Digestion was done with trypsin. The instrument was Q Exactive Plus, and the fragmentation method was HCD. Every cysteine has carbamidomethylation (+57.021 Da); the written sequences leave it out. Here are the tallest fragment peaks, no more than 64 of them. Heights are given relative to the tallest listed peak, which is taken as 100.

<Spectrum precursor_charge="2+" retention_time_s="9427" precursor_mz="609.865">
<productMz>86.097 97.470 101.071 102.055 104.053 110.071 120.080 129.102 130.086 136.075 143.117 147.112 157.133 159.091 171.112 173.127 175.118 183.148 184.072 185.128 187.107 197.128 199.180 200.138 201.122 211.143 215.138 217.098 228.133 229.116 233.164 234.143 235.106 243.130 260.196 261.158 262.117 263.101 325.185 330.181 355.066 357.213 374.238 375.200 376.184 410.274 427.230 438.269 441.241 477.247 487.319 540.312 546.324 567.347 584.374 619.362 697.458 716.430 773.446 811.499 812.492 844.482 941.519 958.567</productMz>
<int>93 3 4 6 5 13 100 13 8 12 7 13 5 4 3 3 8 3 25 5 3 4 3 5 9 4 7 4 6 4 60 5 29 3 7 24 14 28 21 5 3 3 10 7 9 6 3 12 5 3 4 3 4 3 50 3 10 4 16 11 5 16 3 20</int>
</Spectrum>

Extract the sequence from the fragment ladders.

The precursor has m/z 609.865 and charge 2+, which gives a neutral mass of 1217.715 Da.

In the y series, reading runs from the C-terminus and begins at water plus a proton (19.018):
y1 147.112: +128.094 = K
y2 260.196: +113.084 = L/I
y3 374.238: +114.042 = N
y4 487.319: +113.081 = L/I
y5 584.374: +97.055 = P
y6 697.458: +113.084 = L/I
y7 811.499: +114.041 = N
y8 958.567: +147.068 = F
From the last y ion to the intact peptide (MH+): 260.16 = a gap consistent with F + L/I

That gives <gap 260.16>FNLPLNLK; these steps do not settle the rest. Leu and Ile weigh the same, so both are written L.

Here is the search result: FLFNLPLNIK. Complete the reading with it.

FL accounts for the 260.16 gap (calc. 260.152).
Total: 1217.717 Da calculated, 1217.715 Da from the precursor.

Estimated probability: 99%
Annotation: {"120.080": "immonium F", "86.097": "immonium L/I", "233.164": "a2", "584.374": "y5", "261.158": "b2", "325.185": "int. NLP", "958.567": "y8", "262.117": "int. FN", "147.112": "y1", "129.102": "y1-H2O", "438.269": "int. NLPL", "811.499": "y7", "697.458": "y6", "374.238": "y3", "130.086": "y1-NH3", "375.200": "int. LFN", "260.196": "y2", "228.133": "int. NL", "200.138": "int. NL-CO", "211.143": "int. LP", "487.319": "y4", "567.347": "y5-NH3", "183.148": "int. LP-CO", "357.213": "y3-NH3", "941.519": "b8-H2O"}